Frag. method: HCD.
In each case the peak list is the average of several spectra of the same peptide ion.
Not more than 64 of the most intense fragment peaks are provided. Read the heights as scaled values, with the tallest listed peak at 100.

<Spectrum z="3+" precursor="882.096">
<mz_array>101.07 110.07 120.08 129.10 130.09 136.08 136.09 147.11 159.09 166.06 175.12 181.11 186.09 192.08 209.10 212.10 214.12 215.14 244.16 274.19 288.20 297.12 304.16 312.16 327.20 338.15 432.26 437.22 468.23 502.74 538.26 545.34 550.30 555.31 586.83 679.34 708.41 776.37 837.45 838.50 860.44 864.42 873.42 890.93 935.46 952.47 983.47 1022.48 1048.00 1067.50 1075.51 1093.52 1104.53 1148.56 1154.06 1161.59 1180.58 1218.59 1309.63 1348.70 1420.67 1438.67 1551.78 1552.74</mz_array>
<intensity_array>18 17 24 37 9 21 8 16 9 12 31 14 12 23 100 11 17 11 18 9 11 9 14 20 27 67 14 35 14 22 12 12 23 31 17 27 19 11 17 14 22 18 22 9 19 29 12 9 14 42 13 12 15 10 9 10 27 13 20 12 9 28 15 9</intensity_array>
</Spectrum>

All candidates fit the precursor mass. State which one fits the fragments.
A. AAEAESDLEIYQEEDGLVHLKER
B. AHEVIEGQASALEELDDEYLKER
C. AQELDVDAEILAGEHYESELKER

B, which is AHEVIEGQASALEELDDEYLKER. The b and y ions that match come to 4 for A, 29 for B and 5 for C.

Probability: 0.99
Peaks accounted for: 175.12 = y_1 | 304.16 = y_2 | 432.26 = y_3 | 545.34 = y_4 | 708.41 = y_5 | 837.45 = y_6 | 952.47 = y_7 | 1067.50 = y_8 | 1180.58 = y_9 | 1309.63 = y_10 | 1438.67 = y_11 | 1551.78 = y_12 | 776.37 = y_12²⁺ | 890.93 = y_15²⁺ | 983.47 = y_17²⁺ | 1048.00 = y_18²⁺ | 1104.53 = y_19²⁺ | 1154.06 = y_20²⁺ | 1218.59 = y_21²⁺ | 209.10 = b_2 | 338.15 = b_3 | 437.22 = b_4 | 550.30 = b_5 | 679.34 = b_6 | 864.42 = b_8 | 935.46 = b_9 | 468.23 = b_9²⁺ | 1022.48 = b_10 | 1093.52 = b_11 | 1420.67 = y_11-H2O | 502.74 = b_10-H2O²⁺ | 1075.51 = b_11-H2O | 538.26 = b_11-H2O²⁺ | 181.11 = a_2 | 186.09 = internal GQ | 101.07 = imm Q | 110.07 = imm H | 136.08 = imm Y